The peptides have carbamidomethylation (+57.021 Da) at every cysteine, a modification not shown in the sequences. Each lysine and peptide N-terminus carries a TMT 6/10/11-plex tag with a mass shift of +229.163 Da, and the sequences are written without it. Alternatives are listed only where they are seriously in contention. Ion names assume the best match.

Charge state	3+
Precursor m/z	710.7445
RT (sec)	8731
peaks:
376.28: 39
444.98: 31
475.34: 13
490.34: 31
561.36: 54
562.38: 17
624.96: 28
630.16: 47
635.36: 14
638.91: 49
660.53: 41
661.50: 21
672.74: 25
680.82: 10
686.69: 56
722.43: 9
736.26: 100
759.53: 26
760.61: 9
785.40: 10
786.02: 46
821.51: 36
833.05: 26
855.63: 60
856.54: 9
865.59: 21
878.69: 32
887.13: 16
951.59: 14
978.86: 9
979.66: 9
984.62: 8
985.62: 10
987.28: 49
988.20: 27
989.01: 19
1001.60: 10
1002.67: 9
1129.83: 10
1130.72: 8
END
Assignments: y1 = 376.28, b5(2+) = 444.98, y2 = 490.34, y3 = 561.36, y3 13C = 562.38, b8(2+) = 630.16, y4 = 660.53, y4 13C = 661.50, y10(2+) or b9(2+) = 686.69, b10(2+) = 736.26, y5 = 759.53, y5 13C = 760.61, b11(2+) = 785.40, b6-NH3 = 984.62, b6 = 1001.60, y8 = 1129.83, y8 13C = 1130.72
Plausible peptides:
1. EFRPEIPCIVVANK - 99%
Formula: C91[13C]8H162N22[15N]2O25S
Mass error: +2.1 ppm
Bond coverage: 8 of 13
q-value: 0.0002
Observed mass: 2129.212 Da

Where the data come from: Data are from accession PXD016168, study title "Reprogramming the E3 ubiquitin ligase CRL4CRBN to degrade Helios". Sample origin: Homo sapiens. Conditions of this sample: run type: fraction series; strain: Jurkat; material: cells; health: T-cell acute lymphoblastic leukemia cell line; time: 4 hours; tmt channels: vehicle (DMSO) x3, ALV1 1 µM, ALV2 1 µM; fraction: 16. Digested with trypsin. Instrument: Orbitrap Fusion Lumos, CID. Low-resolution MS/MS; allow 0.5 m/z on fragment masses.